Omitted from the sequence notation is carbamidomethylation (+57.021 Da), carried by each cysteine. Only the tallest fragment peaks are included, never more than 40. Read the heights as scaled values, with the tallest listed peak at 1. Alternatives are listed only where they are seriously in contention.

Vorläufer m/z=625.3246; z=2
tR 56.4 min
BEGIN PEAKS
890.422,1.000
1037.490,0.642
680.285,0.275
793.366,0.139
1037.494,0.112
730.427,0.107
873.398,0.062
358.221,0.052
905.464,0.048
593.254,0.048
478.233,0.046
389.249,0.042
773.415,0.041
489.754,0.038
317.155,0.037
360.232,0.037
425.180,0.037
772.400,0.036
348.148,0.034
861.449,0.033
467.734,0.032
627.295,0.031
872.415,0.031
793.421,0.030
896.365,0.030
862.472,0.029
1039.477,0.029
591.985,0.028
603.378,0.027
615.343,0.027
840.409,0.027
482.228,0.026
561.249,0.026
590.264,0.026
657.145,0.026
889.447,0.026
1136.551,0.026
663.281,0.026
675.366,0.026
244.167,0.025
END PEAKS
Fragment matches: 478.233 (y4+); 593.254 (y5+); 680.285 (y6+); 793.366 (y7+); 890.422 (y8+); 1037.490 (y9+); 360.232 (b3+); 872.415 (y8-H2O+); 873.398 (y8-NH3+)
Top hit: VIFPISDSESR (0.99)
Modified residues: none
Formula: C55H88N14O19
Monoisotopic mass: 1248.6350 Da
Intensity explained: 67%
Bond coverage: 6 of 10
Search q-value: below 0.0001
Protein: Predicted glycosyl hydrolase, GH43/DUF377 family (SAMN05444388_103154, A0A1M5KP20)
Protein's organism: Flavobacterium johnsoniae

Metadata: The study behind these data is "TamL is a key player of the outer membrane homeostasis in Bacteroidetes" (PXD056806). Sample origin: Flavobacterium johnsoniae. Sample conditions: medium: CYE medium. The protein sample was treated with trypsin for digestion. The instrument used was timsTOF Pro.